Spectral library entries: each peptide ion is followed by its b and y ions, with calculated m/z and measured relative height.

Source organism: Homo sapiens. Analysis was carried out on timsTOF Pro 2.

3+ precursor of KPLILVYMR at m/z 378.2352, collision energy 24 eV
306.159:23 "y2"
339.239:63 "b3"
452.323:26 "b4"
469.223:100 "y3"
565.407:36 "b5"
568.291:39 "y4"
681.375:73 "y5"

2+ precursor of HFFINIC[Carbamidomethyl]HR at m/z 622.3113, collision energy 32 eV
285.135:82 "b2"
432.203:51 "b3"
472.209:75 "y3"
545.287:55 "b4"
585.293:46 "y4"
699.336:50 "y5"
772.414:72 "b6"
812.420:61 "y6"
959.488:100 "y7"
1069.504:69 "b8"
1106.556:76 "y8"

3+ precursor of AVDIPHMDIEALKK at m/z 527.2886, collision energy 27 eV
275.208:44 "y2"
459.329:33 "y4"
588.372:44 "y5"
591.321:73 "y10^2+"
633.336:50 "b6"
647.863:100 "y11^2+"
705.376:72 "y12^2+"
816.483:41 "y7"
947.523:37 "y8"
1084.582:48 "y9"
1181.635:36 "y10"
1192.567:29 "b11"

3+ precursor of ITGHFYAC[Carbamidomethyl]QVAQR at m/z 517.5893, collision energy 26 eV
278.648:75 "b5^2+"
374.215:60 "y3"
381.190:90 "y6^2+"
395.698:88 "b7^2+"
409.219:69 "b4"
473.283:98 "y4"
539.742:100 "b9^2+"
556.288:51 "b5"
589.277:41 "b10^2+"
601.342:57 "y5"
640.304:66 "y10^2+"
719.338:58 "y12^2+"
719.351:64 "b6"
761.372:39 "y6"
790.388:65 "b7"
832.409:40 "y7"
950.419:36 "b8"
1078.478:44 "b9"
1142.541:91 "y9"

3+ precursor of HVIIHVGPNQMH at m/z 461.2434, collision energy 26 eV
237.135:100 "b2"
300.684:94 "b5^2+"
350.219:45 "b3"
378.729:89 "b7^2+"
391.684:68 "y7^2+"
463.303:43 "b4"
484.277:34 "b9^2+"
529.219:59 "y4"
548.307:46 "b10^2+"
600.362:32 "b5"
626.271:81 "y5"
683.293:40 "y6"
699.430:24 "b6"
756.452:46 "b7"
782.361:45 "y7"

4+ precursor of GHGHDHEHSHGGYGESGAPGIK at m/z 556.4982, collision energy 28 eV
315.184:73 "y7^2+"
379.706:54 "y8^2+"
414.271:58 "y4"
454.181:81 "b8^2+"
485.308:47 "y5"
504.195:30 "b5"
542.330:47 "y6"
566.227:84 "b10^2+"
594.738:54 "b11^2+"
615.299:75 "y13^2+"
623.248:62 "b12^2+"
629.362:100 "y7"
641.254:37 "b6"
733.291:68 "b14^2+"
758.404:37 "y8"
797.812:72 "b15^2+"
815.426:24 "y9"
869.839:78 "b17^2+"
905.357:50 "b18^2+"
1035.510:25 "y11"
1092.532:28 "y12"

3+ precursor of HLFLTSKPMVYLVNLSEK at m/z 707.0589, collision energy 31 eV
476.271:28 "y4"
577.823:39 "b10^2+"
590.314:58 "y5"
646.850:46 "y11^2+"
689.383:56 "y6"
802.467:32 "y7"
935.013:100 "y16^2+"
965.530:41 "y8"
991.555:36 "y17^2+"
1195.639:16 "y10"

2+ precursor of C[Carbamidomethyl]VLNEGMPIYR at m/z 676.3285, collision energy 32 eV
260.106:70 "b2"
373.190:95 "b3"
487.233:63 "b4"
548.319:82 "y4"
616.276:40 "b5"
673.297:100 "b6"
736.381:46 "y6"
804.338:66 "b7"
865.424:70 "y7"
901.391:15 "b8"
979.467:38 "y8"
1014.475:44 "b9"
1092.551:82 "y9"
1191.619:76 "y10"

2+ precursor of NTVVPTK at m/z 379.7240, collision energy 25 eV
345.213:100 "y3"
444.282:33 "y4"
543.350:46 "y5"
612.335:47 "b6"
644.398:46 "y6"

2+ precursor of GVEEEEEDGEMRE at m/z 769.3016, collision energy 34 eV
286.140:86 "b3"
415.182:90 "b4"
435.202:100 "y3"
544.225:26 "b5"
564.245:35 "y4"
621.266:74 "y5"
673.268:9 "b6"
736.293:69 "y6"
802.310:45 "b7"
865.336:68 "y7"
917.337:60 "b8"
974.359:69 "b9"
994.378:49 "y8"
1103.401:51 "b10"
1123.421:73 "y9"
1234.442:46 "b11"
1252.463:50 "y10"
1381.506:66 "y11"